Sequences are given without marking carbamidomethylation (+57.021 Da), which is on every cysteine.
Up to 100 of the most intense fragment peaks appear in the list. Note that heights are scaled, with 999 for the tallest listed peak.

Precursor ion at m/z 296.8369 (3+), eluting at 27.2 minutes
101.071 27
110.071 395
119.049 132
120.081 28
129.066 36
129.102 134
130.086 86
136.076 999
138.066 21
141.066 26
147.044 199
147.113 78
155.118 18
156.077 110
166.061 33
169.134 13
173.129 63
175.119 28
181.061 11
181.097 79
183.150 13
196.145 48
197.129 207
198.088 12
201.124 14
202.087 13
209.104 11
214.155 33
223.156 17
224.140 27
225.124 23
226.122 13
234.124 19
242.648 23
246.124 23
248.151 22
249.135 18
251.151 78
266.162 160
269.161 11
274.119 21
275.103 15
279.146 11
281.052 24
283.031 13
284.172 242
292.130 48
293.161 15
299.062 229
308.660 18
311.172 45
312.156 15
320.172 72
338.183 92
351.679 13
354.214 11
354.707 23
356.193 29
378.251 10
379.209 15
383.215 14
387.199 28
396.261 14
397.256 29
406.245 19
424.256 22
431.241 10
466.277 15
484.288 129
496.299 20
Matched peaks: 136.076: imm. Y | 110.071: imm. H | 284.172: y2+ | 266.162: y2-H2O+ | 129.102: y1-H2O+ | 484.288: y4+ | 338.183: SIH internal | 130.086: y1-NH3+ | 147.113: y1+ | 251.151: IH internal | 320.172: SIH-H2O internal | 173.129: LS-CO internal | 292.130: b2+ | 397.256: y3+ | 387.199: b3-H2O+ | 101.071: imm. Q | 354.707: y6-NH3++ | 242.648: y4++ | 274.119: b2-H2O+ | 223.156: IH-CO internal | 466.277: y4-H2O+ | 275.103: b2-NH3+ | 201.124: LS internal | 354.214: y6-H2O++
Peptide matches:
1. YQLSIHK, very high
Molecular formula: C41H65N11O11
Mass error: +2.7 ppm
Intensity explained: 61%
Backbone bonds with an ion: 5 of 6
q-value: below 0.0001

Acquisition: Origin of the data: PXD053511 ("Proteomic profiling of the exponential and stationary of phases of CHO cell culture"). Material from Cricetulus griseus was analysed. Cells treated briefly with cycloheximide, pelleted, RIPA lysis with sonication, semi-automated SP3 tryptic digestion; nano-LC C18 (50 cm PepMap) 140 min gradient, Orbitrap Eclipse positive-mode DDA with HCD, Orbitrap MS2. Recorded for this sample: strain: CHO-K1GS (non-antibody producing); material: cell pellet; medium: CD FortiCHO with 4 mM L-glutamine; treatment: cycloheximide before harvest; dose: 100 µg/ml for 5 min; time: 96 h (exponential phase). Protease: trypsin. Spectra were recorded on Orbitrap Eclipse using HCD fragmentation.